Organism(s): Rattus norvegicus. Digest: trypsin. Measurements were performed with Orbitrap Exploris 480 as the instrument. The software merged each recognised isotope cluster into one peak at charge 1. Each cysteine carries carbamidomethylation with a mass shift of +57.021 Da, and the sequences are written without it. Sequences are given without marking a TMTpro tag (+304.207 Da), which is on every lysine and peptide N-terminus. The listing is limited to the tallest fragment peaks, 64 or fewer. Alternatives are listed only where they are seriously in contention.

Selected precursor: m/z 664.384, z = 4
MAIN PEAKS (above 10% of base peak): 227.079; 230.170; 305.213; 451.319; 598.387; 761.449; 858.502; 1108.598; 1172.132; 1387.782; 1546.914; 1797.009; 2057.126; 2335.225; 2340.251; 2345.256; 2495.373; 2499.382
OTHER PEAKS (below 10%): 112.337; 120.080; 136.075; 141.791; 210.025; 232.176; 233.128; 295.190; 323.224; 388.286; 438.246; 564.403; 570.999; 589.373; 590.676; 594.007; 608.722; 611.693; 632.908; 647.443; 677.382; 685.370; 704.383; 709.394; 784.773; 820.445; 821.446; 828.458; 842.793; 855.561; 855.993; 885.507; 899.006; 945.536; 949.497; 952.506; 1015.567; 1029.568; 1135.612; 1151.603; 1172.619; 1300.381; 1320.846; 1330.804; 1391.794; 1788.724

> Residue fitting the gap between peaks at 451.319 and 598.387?
The peaks are 147.068 apart, matching phenylalanine (F) with residue mass 147.068.

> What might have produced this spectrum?
QRPAEIKDYSPYFK 0.99

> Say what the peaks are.
451.319,y1 +K
598.387,y2 +F
761.449,y3 +Y
858.502,y4 +P
945.536,y5 +S
1108.598,y6 +Y
828.458,y8^2 +KD
589.373,b2 +QR
295.190,b2^2
1546.914,b8
1797.009,b10 +YS
899.006,b10^2
2057.126,b12 +PY
885.507,precursor^3
120.080,imm(F)
136.075,imm(Y)
305.213,tag ion

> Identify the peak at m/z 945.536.
That's y5 at m/z 945.536, in other words the last 5 residues (SPYFK), charge 1+.

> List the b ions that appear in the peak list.
b2, b8, b10 and b12.

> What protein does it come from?
Keratin, type I cytoskeletal 14 (KRT14, P02533, Homo sapiens), residues 154 to 167.